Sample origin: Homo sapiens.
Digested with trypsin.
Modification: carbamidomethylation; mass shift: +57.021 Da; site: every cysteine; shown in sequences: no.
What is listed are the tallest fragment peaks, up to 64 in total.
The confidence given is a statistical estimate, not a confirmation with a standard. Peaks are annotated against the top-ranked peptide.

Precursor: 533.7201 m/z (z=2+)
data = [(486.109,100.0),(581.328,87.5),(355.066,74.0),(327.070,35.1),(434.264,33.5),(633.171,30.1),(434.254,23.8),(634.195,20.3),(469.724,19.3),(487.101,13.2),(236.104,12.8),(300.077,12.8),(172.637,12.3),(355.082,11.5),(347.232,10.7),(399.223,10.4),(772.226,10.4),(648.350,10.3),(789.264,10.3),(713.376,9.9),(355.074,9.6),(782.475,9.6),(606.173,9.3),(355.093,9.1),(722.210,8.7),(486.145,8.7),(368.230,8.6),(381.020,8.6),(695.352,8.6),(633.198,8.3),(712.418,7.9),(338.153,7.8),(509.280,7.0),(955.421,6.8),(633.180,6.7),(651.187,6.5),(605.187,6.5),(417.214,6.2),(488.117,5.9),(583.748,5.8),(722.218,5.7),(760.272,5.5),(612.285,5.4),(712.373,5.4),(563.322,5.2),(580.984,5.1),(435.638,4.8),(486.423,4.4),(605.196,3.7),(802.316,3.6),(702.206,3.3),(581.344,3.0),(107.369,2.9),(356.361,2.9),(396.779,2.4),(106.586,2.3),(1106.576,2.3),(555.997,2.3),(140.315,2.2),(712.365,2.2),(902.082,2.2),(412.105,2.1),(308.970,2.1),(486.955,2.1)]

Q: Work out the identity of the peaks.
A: {"y3 +SLK": 347.232, "y4 +S": 434.264, "y5 +F": 581.328, "y6 +M": 712.373, "b2 +(pyro)-QY(ph)": 355.066, "b3 +M": 486.109, "b4 +F": 633.180, "y5-H2O": 563.322, "y6-NH3": 695.352, "b5-H2O": 702.206, "a2": 327.070, "a4": 605.187}

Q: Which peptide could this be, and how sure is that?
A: (pyro)-QY(ph)MFSSLK
Assignment confidence: confident, 99%

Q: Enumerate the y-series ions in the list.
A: y3, y4, y5 and y6.

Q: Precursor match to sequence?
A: The deviation from the calculated m/z of 533.7194 is +1.3 ppm.

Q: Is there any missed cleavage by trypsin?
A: The peptide contains none.

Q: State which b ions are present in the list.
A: b2, b3 and b4.